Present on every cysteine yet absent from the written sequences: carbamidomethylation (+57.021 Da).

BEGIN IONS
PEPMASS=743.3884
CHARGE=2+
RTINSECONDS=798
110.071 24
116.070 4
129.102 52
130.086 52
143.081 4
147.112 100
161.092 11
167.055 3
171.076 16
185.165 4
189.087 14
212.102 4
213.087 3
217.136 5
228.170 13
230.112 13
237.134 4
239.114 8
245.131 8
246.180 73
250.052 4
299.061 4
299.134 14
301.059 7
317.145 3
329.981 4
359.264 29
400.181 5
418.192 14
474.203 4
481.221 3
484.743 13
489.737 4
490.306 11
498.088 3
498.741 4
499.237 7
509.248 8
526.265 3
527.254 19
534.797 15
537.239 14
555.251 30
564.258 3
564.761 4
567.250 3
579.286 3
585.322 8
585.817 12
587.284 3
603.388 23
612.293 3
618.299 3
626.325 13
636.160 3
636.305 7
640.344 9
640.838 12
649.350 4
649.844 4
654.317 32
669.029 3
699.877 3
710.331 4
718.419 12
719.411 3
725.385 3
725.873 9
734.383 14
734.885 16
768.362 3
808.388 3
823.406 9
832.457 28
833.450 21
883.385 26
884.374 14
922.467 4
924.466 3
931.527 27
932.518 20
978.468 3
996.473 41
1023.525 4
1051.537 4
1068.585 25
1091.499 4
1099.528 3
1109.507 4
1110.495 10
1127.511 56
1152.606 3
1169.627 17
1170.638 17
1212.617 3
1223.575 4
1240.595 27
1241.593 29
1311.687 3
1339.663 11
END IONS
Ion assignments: 147.11 [y1 +K] | 246.18 [y2 +V] | 359.26 [y3 +L] | 490.31 [y4 +M] | 603.39 [y5 +L] | 718.42 [y6 +D] | 832.46 [y7 +N] | 931.53 [y8 +V] | 1068.59 [y9 +H] | 534.80 [y9++] | 1169.63 [y10 +T] | 585.32 [y10++] | 649.35 [y11++ +Q] | 699.88 [y12++ +T] | 189.09 [b2 +ST] | 317.15 [b3 +Q] | 418.19 [b4 +T] | 555.25 [b5 +H] | 654.32 [b6 +V] | 768.36 [b7 +N] | 883.39 [b8 +D] | 996.47 [b9 +L] | 498.74 [b9++] | 1127.51 [b10 +M] | 564.26 [b10++] | 1240.60 [b11 +L] | 1339.66 [b12 +V] | 129.10 [y1-H2O] | 130.09 [y1-NH3] | 228.17 [y2-H2O] | 1152.61 [y10-NH3] | 640.34 [y11-H2O++] | 640.84 [y11-NH3++] | 171.08 [b2-H2O] | 299.13 [b3-H2O] | 400.18 [b4-H2O] | 537.24 [b5-H2O] | 636.31 [b6-H2O] | 978.47 [b9-H2O] | 489.74 [b9-H2O++] | 1109.51 [b10-H2O] | 1110.50 [b10-NH3] | 1223.58 [b11-NH3] | 612.29 [b11-NH3++] | 161.09 [a2] | 527.25 [a5] | 626.33 [a6] | 734.38 [prec-H2O++] | 212.10 [internal TQ-H2O] | 217.14 [internal LM-CO] | 230.11 [internal TQ] | 237.13 [internal HV] | 239.11 [internal TH] | 245.13 [internal LM] | 474.20 [internal NDLM] | 110.07 [immonium H] | 564.76 [b10++ isotope] | 734.89 [prec-H2O++ isotope] | 1170.64 [y10 isotope] | 1241.59 [b11 isotope]
First choice: STQTHVNDLMLVK [0.99]
Mods: none
Molecular formula: C63H108N18O21S
Calculated monoisotopic mass: 1484.7657 Da
Share of listed intensity explained: 83%
Backbone bonds with an ion: 12 of 12
From protein: Kallikrein-7 (KLK7, P49862)
Taxon: Homo sapiens
Observed mass: 1484.762 Da

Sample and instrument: Organism(s): Homo sapiens. Development of a multiplex selected reaction monitoring assay for 15 human tissue kallikreins using synthetic heavy-labeled peptides. Performance was tested on several mass spectrometers and on seminal plasma, sweat and cervico-vaginal fluid. Precursors were fragmented using HCD.